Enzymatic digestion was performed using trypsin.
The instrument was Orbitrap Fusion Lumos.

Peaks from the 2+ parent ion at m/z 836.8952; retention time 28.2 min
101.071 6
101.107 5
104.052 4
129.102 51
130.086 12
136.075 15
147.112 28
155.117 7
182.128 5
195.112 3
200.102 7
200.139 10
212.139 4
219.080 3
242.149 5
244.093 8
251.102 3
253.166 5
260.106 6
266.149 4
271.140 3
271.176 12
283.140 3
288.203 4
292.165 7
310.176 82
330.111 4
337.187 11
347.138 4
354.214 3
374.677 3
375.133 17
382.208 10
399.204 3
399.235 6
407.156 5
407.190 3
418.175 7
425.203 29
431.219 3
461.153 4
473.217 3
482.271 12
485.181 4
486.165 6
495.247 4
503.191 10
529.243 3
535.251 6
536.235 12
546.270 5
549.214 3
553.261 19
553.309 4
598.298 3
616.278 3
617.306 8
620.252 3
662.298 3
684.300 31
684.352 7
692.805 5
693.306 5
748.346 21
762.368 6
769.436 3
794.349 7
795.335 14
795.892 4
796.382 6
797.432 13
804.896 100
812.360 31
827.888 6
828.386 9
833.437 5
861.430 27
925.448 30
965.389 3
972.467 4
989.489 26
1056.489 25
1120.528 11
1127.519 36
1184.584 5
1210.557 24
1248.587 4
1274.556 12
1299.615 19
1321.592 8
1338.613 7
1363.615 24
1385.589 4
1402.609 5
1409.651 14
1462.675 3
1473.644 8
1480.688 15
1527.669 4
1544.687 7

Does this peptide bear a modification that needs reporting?
Yes, it bears oxidation on M5.

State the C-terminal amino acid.
Lysine [K].

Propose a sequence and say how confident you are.
KAAQM(ox)AMIQMQDYK, firm

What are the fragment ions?
101.07 (immonium Q), 101.11 (a1+), 104.05 (immonium M), 129.10 (y1-H2O+), 130.09 (y1-NH3+), 136.08 (immonium Y), 147.11 (y1+), 182.13 (b2-H2O+), 200.10 (internal-AQ), 200.14 (b2+), 219.08 (internal-M(ox)A), 242.15 (internal-IQ), 244.09 (internal-QD), 253.17 (b3-H2O+), 260.11 (internal-QM), 271.14 (internal-AAQ), 271.18 (b3+), 292.17 (y2-H2O+), 310.18 (y2+), 347.14 (internal-AQM(ox)), 374.68 (b7++), 375.13 (internal-MQD), 382.21 (b4-NH3+), 399.24 (b4+), 407.16 (internal-QDY), 407.19 (y3-H2O+), 418.18 (internal-AAQM(ox)), 425.20 (y3+), 431.22 (b8++), 482.27 (b5-CH4SO+), 495.25 (b9++), 503.19 (internal-QMQD), 529.24 (b5-NH3+), 535.25 (y4-H2O+), 536.24 (y4-NH3+), 546.27 (b5+), 553.26 (y4+), 553.31 (b6-CH4SO+), 617.31 (b6+), 684.30 (y5+), 684.35 (b7-CH4SO+), 692.81 (y11-H2O++), 693.31 (y11-H2O++ isotope), 748.35 (b7+), 794.35 (y6-H2O+), 795.34 (y6-NH3+), 797.43 (b8-CH4SO+), 804.90 (precursor-CH4SO++), 812.36 (y6+), 827.89 (precursor-H2O++), 828.39 (precursor-NH3++), 833.44 (a8+), 861.43 (b8+), 925.45 (y7+), 972.47 (b9-NH3+), 989.49 (b9+), 1056.49 (y8+), 1120.53 (b10+), 1127.52 (y9+), 1184.58 (b11-CH4SO+), 1210.56 (y10-CH4SO+), 1248.59 (b11+), 1274.56 (y10+), 1299.62 (b12-CH4SO+), 1338.61 (y11-CH4SO+), 1363.62 (b12+), 1385.59 (y11-NH3+), 1402.61 (y11+), 1409.65 (y12-CH4SO+), 1462.68 (b13-CH4SO+), 1473.64 (y12+), 1480.69 (y13-CH4SO+), 1527.67 (y13-NH3+), 1544.69 (y13+)